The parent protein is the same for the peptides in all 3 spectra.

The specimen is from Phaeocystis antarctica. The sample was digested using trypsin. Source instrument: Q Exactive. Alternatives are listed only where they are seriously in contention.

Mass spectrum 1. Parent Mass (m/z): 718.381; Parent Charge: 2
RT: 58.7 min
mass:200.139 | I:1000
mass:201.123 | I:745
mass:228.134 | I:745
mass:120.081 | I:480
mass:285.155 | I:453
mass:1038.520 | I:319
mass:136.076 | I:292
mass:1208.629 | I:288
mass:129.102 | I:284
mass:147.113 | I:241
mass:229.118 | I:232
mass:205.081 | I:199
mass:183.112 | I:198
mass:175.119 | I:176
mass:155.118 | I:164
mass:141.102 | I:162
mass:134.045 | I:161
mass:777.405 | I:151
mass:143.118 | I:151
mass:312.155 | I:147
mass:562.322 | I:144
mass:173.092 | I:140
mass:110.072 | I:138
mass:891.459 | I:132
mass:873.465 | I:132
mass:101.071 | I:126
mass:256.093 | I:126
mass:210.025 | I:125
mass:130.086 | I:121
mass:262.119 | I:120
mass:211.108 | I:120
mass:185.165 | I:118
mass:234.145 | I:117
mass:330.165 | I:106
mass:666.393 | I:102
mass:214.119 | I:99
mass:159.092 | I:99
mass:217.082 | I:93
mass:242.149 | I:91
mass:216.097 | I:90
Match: NIGIFNSQGSALSK - high
Annotated peaks:
mass:200.139 | I:1000 | ion:a2
mass:201.123 | I:745 | ion:int LS
mass:228.134 | I:745 | ion:b2
mass:120.081 | I:480 | ion:Imm-F
mass:285.155 | I:453 | ion:b3
mass:1038.520 | I:319 | ion:y10
mass:136.076 | I:292 | ion:unassigned
mass:1208.629 | I:288 | ion:y12
mass:129.102 | I:284 | ion:y1-18
mass:147.113 | I:241 | ion:y1
mass:229.118 | I:232 | ion:unassigned
mass:205.081 | I:199 | ion:unassigned
mass:183.112 | I:198 | ion:int LS-18
mass:175.119 | I:176 | ion:unassigned
mass:155.118 | I:164 | ion:unassigned
mass:141.102 | I:162 | ion:unassigned
mass:134.045 | I:161 | ion:unassigned
mass:777.405 | I:151 | ion:y8
mass:143.118 | I:151 | ion:unassigned
mass:312.155 | I:147 | ion:unassigned
mass:562.322 | I:144 | ion:y6
mass:173.092 | I:140 | ion:unassigned
mass:110.072 | I:138 | ion:unassigned
mass:891.459 | I:132 | ion:y9
mass:873.465 | I:132 | ion:unassigned
mass:101.071 | I:126 | ion:Imm-Q
mass:256.093 | I:126 | ion:unassigned
mass:210.025 | I:125 | ion:unassigned
mass:130.086 | I:121 | ion:y1-17
mass:262.119 | I:120 | ion:int FN
mass:211.108 | I:120 | ion:b2-17
mass:185.165 | I:118 | ion:unassigned
mass:234.145 | I:117 | ion:y2
mass:330.165 | I:106 | ion:unassigned
mass:666.393 | I:102 | ion:unassigned
mass:214.119 | I:99 | ion:unassigned
mass:159.092 | I:99 | ion:unassigned
mass:217.082 | I:93 | ion:unassigned
mass:242.149 | I:91 | ion:unassigned
mass:216.097 | I:90 | ion:int SQ

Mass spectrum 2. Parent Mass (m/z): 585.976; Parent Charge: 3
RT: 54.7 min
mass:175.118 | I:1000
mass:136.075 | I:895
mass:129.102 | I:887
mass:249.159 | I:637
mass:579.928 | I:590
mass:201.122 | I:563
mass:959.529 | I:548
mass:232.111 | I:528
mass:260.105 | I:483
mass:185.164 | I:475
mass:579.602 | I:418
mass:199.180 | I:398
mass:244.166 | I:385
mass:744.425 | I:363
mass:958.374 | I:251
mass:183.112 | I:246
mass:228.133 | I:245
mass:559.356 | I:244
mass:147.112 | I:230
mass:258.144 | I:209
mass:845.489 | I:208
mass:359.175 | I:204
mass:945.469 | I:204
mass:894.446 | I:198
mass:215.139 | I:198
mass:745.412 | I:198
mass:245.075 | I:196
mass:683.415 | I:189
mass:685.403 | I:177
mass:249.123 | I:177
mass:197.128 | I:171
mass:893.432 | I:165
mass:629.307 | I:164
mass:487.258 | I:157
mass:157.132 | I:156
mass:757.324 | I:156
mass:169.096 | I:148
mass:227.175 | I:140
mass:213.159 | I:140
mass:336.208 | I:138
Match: C[Carbamidomethyl]VVVGNPANTNAAILSR - high
Annotated peaks:
mass:175.118 | I:1000 | ion:y1
mass:136.075 | I:895 | ion:unassigned
mass:129.102 | I:887 | ion:unassigned
mass:249.159 | I:637 | ion:unassigned
mass:579.928 | I:590 | ion:unassigned
mass:201.122 | I:563 | ion:unassigned
mass:959.529 | I:548 | ion:y9
mass:232.111 | I:528 | ion:a2
mass:260.105 | I:483 | ion:b2
mass:185.164 | I:475 | ion:unassigned
mass:579.602 | I:418 | ion:unassigned
mass:199.180 | I:398 | ion:unassigned
mass:244.166 | I:385 | ion:unassigned
mass:744.425 | I:363 | ion:y7
mass:958.374 | I:251 | ion:unassigned
mass:183.112 | I:246 | ion:unassigned
mass:228.133 | I:245 | ion:unassigned
mass:559.356 | I:244 | ion:y5
mass:147.112 | I:230 | ion:unassigned
mass:258.144 | I:209 | ion:unassigned
mass:845.489 | I:208 | ion:y8
mass:359.175 | I:204 | ion:b3
mass:945.469 | I:204 | ion:unassigned
mass:894.446 | I:198 | ion:unassigned
mass:215.139 | I:198 | ion:unassigned
mass:745.412 | I:198 | ion:unassigned
mass:245.075 | I:196 | ion:unassigned
mass:683.415 | I:189 | ion:unassigned
mass:685.403 | I:177 | ion:unassigned
mass:249.123 | I:177 | ion:unassigned
mass:197.128 | I:171 | ion:unassigned
mass:893.432 | I:165 | ion:b9-18
mass:629.307 | I:164 | ion:b6
mass:487.258 | I:157 | ion:unassigned
mass:157.132 | I:156 | ion:unassigned
mass:757.324 | I:156 | ion:unassigned
mass:169.096 | I:148 | ion:unassigned
mass:227.175 | I:140 | ion:unassigned
mass:213.159 | I:140 | ion:unassigned
mass:336.208 | I:138 | ion:unassigned

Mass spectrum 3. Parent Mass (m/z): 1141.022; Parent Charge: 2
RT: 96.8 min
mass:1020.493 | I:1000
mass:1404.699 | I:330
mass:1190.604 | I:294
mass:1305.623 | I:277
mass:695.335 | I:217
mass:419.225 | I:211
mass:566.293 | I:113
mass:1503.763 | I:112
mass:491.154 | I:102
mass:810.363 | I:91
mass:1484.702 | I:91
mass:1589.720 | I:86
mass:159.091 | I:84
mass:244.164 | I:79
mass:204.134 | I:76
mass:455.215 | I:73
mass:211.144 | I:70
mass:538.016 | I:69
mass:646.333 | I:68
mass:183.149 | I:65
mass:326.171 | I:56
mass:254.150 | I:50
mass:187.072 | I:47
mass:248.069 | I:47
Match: C[Carbamidomethyl]SGGEWTVVDGLPIDEFSQGK - high
Annotated peaks:
mass:1020.493 | I:1000 | ion:y9
mass:1404.699 | I:330 | ion:y13
mass:1190.604 | I:294 | ion:y11
mass:1305.623 | I:277 | ion:y12
mass:695.335 | I:217 | ion:y6
mass:419.225 | I:211 | ion:y4
mass:566.293 | I:113 | ion:y5
mass:1503.763 | I:112 | ion:y14
mass:491.154 | I:102 | ion:b5
mass:810.363 | I:91 | ion:y7
mass:1484.702 | I:91 | ion:unassigned
mass:1589.720 | I:86 | ion:unassigned
mass:159.091 | I:84 | ion:Imm-W
mass:244.164 | I:79 | ion:unassigned
mass:204.134 | I:76 | ion:y2
mass:455.215 | I:73 | ion:int PIDE
mass:211.144 | I:70 | ion:int LP
mass:538.016 | I:69 | ion:unassigned
mass:646.333 | I:68 | ion:unassigned
mass:183.149 | I:65 | ion:int LP-28
mass:326.171 | I:56 | ion:int PID
mass:254.150 | I:50 | ion:unassigned
mass:187.072 | I:47 | ion:int GE
mass:248.069 | I:47 | ion:b2

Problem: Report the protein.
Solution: Malate dehydrogenase (PANT1444_LOCUS6651, A0A7S0EDJ7).

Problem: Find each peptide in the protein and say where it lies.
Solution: NIGIFNSQGSALSK (113-126), CVVVGNPANTNAAILSR (134-150), CSGGEWTVVDGLPIDEFSQGK (295-315).

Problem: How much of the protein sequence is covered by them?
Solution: Of 334 residues, they cover 52 (16%).